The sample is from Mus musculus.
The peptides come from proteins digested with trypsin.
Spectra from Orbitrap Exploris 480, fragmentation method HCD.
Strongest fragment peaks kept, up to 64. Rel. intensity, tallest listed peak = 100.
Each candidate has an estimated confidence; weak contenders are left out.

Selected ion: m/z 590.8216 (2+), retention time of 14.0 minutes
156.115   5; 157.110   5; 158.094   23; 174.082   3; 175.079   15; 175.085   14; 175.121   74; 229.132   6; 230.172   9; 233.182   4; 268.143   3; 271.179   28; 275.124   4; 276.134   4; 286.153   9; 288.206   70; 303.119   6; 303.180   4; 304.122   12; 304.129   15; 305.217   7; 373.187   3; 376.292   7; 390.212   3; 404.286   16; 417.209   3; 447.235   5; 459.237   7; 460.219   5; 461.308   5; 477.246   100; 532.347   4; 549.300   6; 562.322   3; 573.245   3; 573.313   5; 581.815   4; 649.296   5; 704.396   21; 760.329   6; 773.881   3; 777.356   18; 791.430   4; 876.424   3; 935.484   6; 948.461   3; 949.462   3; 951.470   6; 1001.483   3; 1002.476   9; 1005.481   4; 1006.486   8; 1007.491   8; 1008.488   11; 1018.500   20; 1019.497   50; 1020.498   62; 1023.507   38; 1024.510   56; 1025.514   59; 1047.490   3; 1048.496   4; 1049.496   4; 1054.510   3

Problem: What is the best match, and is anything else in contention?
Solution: [TMTpro]-VGAGDSSGAR (prob. 99%)

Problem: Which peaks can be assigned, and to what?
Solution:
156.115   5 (?); 157.110   5 (y(1)-H2O); 158.094   23 (y(1)-NH3); 174.082   3 (?); 175.079   15 (?); 175.085   14 (?); 175.121   74 (y(1)); 229.132   6 (y(2)-NH3); 230.172   9 (?); 233.182   4 (?); 268.143   3 (?); 271.179   28 (?); 275.124   4 (?); 276.134   4 (?); 286.153   9 (y(3)-NH3); 288.206   70 (?); 303.119   6 (?); 303.180   4 (y(3)); 304.122   12 (?); 304.129   15 (?); 305.217   7 (intact tag); 373.187   3 (y(4)-NH3); 376.292   7 (a(1)); 390.212   3 (y(4)); 404.286   16 (b(1)); 417.209   3 (?); 447.235   5 (?); 459.237   7 (y(5)-H2O); 460.219   5 (y(5)-NH3); 461.308   5 (b(2)); 477.246   100 (y(5)); 532.347   4 (b(3)); 549.300   6 (?); 562.322   3 (?); 573.245   3 (?); 573.313   5 (?); 581.815   4 (prec-H2O^2); 649.296   5 (y(7)); 704.396   21 (b(5)); 760.329   6 (y(9)-NH3); 773.881   3 (?); 777.356   18 (y(9)); 791.430   4 (b(6)); 876.424   3 (?); 935.484   6 (b(8)); 948.461   3 (?); 949.462   3 (?); 951.470   6 (?); 1001.483   3 (?); 1002.476   9 (?); 1005.481   4 (?); 1006.486   8 (?); 1007.491   8 (?); 1008.488   11 (?); 1018.500   20 (?); 1019.497   50 (?); 1020.498   62 (?); 1023.507   38 (?); 1024.510   56 (?); 1025.514   59 (?); 1047.490   3 (?); 1048.496   4 (?); 1049.496   4 (?); 1054.510   3 (?)

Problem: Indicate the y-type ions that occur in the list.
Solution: y1, y3, y4, y5, y7 and y9.